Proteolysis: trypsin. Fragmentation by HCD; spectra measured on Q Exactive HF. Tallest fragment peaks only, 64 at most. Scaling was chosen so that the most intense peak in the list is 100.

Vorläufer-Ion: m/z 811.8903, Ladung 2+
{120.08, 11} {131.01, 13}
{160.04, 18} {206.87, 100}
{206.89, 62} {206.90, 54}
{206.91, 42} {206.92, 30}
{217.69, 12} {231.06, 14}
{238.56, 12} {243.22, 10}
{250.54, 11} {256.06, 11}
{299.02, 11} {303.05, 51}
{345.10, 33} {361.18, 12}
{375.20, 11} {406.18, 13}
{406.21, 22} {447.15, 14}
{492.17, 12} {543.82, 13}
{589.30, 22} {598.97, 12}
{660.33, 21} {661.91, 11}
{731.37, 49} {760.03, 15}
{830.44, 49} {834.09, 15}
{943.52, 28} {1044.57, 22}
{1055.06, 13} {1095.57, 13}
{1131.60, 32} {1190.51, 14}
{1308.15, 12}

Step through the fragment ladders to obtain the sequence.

A neutral mass of 1621.766 Da follows from the precursor at m/z 811.8903 with charge 2+.

Start at 19.018 (water plus a proton) and follow the y series from the C-terminus:
y? 361.18: +342.16 = possibly R + W (order not shown)
y? 589.30: +228.12 = possibly D + L/I, or E + V (order not shown)
y? 660.33: +71.03 = A
y? 731.37: +71.04 = A
y? 830.44: +99.07 = V
y? 943.52: +113.08 = L/I
y? 1044.57: +101.05 = T
y? 1131.60: +87.03 = S
Between the last y ion and the whole peptide (MH+): 491.17 = an unread stretch

Reading from the N-terminal end, the b series starts at a proton (1.007):
b2 231.06: +230.05 = a gap consistent with D + D
b3 345.10: +114.04 = N
b4 492.17: +147.07 = F

Result: (230.05 Da)NFSTLVAA(228.12 Da)(342.16 Da), incomplete where a mass is shown. L is written for L/I.

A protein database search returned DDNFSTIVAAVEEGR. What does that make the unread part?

- DD: calculated 230.054, observed 230.05
- VE: calculated 228.111, observed 228.12
- EGR: calculated 342.165, observed 342.16
Whole peptide: calculated 1621.758 Da, measured 1621.766.

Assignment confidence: confident
What each peak is: immonium F = 120.08, b2 = 231.06, b3 = 345.10, y3 = 361.18, b4 = 492.17, y5 = 589.30, y6 = 660.33, y7 = 731.37, y8 = 830.44, y9 = 943.52, y10 = 1044.57, y11 = 1131.60